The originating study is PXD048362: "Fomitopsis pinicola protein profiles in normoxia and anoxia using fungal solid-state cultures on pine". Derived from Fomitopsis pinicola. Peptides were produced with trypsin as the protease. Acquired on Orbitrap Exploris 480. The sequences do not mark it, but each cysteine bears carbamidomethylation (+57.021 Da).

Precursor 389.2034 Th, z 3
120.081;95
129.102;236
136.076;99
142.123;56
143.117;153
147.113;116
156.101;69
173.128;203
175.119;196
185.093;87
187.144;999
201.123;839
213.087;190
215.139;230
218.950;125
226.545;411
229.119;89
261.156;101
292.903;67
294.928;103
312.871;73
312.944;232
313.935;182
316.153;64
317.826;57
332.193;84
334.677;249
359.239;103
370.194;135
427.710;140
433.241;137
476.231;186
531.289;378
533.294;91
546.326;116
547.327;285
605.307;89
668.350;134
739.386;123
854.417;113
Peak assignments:
- y1+, 175.119
- y3+, 359.239
- y5+, 531.289
- y6+, 668.350
- y6++, 334.677
- y7+, 739.386
- y7++, 370.194
- y8+, 854.417
- y8++, 427.710
- y9++, 476.231
- y9+++, 317.826
- b2+, 215.139
- a2+, 187.144
- internal-PD-CO, 185.093
- internal-DL-CO, 201.123
- internal-PD, 213.087
- internal-DL, 229.119
Interpretation: TLPDAHGDLAR (confidence 0.99)
Modified residues: none
Molecular formula: C49H80N16O17
Precursor error: -0.3 ppm
Share of listed intensity explained: 57%
Source protein: methylmalonate-semialdehyde dehydrogenase (CoA acylating) (FOMPIDRAFT_1141209, S8EI46)
Order not fixed by the main ion series: T1-L2, G7-D8, L9-A10